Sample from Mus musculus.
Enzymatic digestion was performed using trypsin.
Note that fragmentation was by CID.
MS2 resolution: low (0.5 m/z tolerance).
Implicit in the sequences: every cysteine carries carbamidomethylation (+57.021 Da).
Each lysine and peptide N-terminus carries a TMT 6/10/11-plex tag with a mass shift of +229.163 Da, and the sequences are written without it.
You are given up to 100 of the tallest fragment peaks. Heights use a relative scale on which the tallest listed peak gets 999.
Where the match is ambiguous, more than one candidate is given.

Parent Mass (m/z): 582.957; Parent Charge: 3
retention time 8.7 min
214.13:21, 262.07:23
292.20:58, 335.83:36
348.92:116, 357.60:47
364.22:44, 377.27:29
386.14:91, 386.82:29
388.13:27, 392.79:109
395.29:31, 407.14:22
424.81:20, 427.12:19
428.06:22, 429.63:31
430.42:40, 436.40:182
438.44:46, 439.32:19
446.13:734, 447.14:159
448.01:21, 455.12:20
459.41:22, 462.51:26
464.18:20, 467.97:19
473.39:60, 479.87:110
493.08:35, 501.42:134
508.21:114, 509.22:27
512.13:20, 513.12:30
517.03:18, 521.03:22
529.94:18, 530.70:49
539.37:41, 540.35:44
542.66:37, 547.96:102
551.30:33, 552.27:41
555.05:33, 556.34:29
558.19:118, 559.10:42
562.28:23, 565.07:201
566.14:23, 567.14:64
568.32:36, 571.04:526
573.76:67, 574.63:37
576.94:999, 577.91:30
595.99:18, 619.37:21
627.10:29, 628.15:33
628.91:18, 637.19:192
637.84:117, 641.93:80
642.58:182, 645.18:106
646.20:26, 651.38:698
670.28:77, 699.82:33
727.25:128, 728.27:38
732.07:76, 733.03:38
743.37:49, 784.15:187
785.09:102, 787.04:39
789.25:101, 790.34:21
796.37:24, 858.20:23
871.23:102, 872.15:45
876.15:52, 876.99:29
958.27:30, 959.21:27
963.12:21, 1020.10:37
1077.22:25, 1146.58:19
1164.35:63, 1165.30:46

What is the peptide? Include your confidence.
GTLGSSGSSGGSHPSSR
Confidence in the match: 99%

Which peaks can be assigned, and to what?
348.92 → y(3)+
388.13 → b(2)+
392.79 → y(8)++
436.40 → y(9)++
446.13 → y(4)+
447.14 → y(4)+ iso1
479.87 → y(10)++
508.21 → y(11)++
558.19 → b(4)+
559.10 → b(4)+ iso1
565.07 → y(5)-H2O+
576.94 → precursor-H2O+++
645.18 → b(5)+
646.20 → b(5)+ iso1
651.38 → b(13)++
670.28 → y(6)+
727.25 → y(7)+
728.27 → y(7)+ iso1
784.15 → y(8)+
785.09 → y(8)+ iso1
789.25 → b(7)+
790.34 → b(7)+ iso1
871.23 → y(9)+
872.15 → y(9)+ iso1
958.27 → y(10)+
1164.35 → b(12)+
1165.30 → b(12)+ iso1

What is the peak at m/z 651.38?
What appears at m/z 651.38 is b(13)++, namely the first 13 residues (GTLGSSGSSGGSH), charge 2+.